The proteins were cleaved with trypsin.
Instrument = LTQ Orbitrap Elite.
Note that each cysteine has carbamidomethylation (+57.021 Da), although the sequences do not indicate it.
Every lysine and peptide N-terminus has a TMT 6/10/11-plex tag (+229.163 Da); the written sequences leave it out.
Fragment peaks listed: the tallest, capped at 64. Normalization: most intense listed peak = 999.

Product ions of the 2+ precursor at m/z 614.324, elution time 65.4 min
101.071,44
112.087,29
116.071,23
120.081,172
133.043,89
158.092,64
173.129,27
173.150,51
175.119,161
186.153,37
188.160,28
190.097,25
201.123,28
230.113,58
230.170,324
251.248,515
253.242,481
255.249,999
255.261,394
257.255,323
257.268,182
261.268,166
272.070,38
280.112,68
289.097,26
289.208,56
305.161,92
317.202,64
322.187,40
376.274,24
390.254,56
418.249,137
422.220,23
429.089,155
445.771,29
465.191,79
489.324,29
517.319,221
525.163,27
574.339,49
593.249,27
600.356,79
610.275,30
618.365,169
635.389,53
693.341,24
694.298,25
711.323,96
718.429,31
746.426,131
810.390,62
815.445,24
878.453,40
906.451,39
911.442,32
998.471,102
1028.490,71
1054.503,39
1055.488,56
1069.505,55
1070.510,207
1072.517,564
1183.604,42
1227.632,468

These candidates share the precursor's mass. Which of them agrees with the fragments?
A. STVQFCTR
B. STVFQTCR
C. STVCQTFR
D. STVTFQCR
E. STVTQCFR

(E)
Matched b and y ions per candidate: 7 for A, 7 for B, 9 for C, 9 for D and 12 for E.

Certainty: very strong
Peaks accounted for: prec+ = 1227.632, tag ion = 230.170, b3+ = 517.319, imm. F = 120.081, b4+ = 618.365, y1+ = 175.119, b2+ = 418.249, b5+ = 746.426, y5+ = 711.323, y2-NH3+ = 305.161, imm. C(cam) = 133.043, b4-H2O+ = 600.356, y3-NH3+ = 465.191, b1+ = 317.202, y1-NH3+ = 158.092, y6+ = 810.390, a2+ = 390.254, a1+ = 289.208, imm. Q = 101.071, a6+ = 878.453, y2+ = 322.187, b6+ = 906.451, y7+ = 911.442, a5+ = 718.429, y4+ = 610.275, a3+ = 489.324, imm. R-NH3 = 112.087, y4-NH3+ = 593.249, y5-NH3+ = 694.298